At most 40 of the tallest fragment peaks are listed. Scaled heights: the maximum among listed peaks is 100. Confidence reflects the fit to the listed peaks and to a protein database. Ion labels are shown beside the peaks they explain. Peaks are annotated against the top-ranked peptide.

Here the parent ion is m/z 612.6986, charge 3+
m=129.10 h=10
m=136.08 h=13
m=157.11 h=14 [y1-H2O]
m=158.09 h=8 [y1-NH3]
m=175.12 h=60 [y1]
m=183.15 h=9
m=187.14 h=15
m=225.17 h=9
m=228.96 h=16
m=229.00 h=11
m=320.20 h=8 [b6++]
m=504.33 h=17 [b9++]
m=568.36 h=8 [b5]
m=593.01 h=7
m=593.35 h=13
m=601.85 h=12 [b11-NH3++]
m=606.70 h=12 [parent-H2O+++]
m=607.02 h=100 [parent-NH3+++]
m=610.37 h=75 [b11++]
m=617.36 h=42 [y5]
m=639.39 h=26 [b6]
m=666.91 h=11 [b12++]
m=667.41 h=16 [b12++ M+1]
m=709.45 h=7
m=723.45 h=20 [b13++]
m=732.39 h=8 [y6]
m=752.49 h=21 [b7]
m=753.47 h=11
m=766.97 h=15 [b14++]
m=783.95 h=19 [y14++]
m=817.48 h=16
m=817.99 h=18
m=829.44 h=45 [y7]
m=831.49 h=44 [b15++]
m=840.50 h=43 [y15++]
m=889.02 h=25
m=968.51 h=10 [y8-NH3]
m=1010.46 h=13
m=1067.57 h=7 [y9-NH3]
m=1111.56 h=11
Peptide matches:
- RLAINALVRPDIISER - 99%
Elemental formula: C80H142N26O23 | Monoisotopic mass: 1835.0741 Da | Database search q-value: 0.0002

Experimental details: The sample: organism: Metallosphaera javensis and Candidatus Micrarchaeota ARM-1; material: whole cells; treatment: co-culture with symbiont ARM-1. Digestion: trypsin. Recorded with HCD fragmentation (instrument: Orbitrap Exploris 480).